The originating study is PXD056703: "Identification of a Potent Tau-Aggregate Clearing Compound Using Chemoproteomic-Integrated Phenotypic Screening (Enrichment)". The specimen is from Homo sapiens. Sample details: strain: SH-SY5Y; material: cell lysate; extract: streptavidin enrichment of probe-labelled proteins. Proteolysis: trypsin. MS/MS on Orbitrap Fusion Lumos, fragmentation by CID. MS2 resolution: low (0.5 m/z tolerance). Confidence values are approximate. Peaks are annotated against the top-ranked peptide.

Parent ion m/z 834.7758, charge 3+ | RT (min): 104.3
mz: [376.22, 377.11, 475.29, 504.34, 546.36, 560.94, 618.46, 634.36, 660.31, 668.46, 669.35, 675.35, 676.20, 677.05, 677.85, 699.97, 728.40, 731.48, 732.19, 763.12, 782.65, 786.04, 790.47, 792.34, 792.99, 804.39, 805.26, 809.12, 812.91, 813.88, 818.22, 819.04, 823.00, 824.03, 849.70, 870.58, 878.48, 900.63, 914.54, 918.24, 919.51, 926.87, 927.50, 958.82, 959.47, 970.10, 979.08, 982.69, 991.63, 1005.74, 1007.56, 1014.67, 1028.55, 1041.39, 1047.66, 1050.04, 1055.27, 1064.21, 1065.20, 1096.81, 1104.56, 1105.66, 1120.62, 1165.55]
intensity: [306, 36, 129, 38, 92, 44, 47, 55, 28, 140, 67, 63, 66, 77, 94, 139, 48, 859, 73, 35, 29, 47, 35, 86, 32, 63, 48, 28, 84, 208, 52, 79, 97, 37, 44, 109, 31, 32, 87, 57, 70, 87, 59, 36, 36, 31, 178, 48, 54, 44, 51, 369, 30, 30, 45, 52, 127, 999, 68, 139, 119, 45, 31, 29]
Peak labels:
376.22  y1 +K(+229.16)
475.29  y2 +V
546.36  y3 +A
675.35  y4 +E
919.51  y6 +DE
1047.66  y7 +Q
1104.56  y8 +G
634.36  y9²⁺ +Y
812.91  y12²⁺ +EID
668.46  b3 +K(+229.16)FY
878.48  b5 +PL
1007.56  b6 +E
1120.62  b7 +I
618.46  b8²⁺ +D
699.97  b9²⁺ +Y
728.40  b10²⁺ +G
792.34  b11²⁺ +Q
914.54  b13²⁺ +DE
979.08  b14²⁺ +E
1014.67  b15²⁺ +A
1064.21  b16²⁺ +V
1055.27  b16-H2O²⁺
377.11  y1+i
669.35  b3+i
1105.66  y8+i
Call: K(+229.16)FYPLEIDYGQDEEAVK(+229.16) [85%] / (+229.16)-KFYPLEIDYGQDEEAVK(+229.16) [10%]
The site of the modification is ambiguous.
Theoretical neutral mass: 2501.3096 Da
Mass error: -1.6 ppm
Share of listed intensity explained: 53%
Cleavages seen: 12 of 16
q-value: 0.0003
Source protein: Poly [ADP-ribose] polymerase 1 (PARP1, P09874)
Neutral mass: 2501.306 Da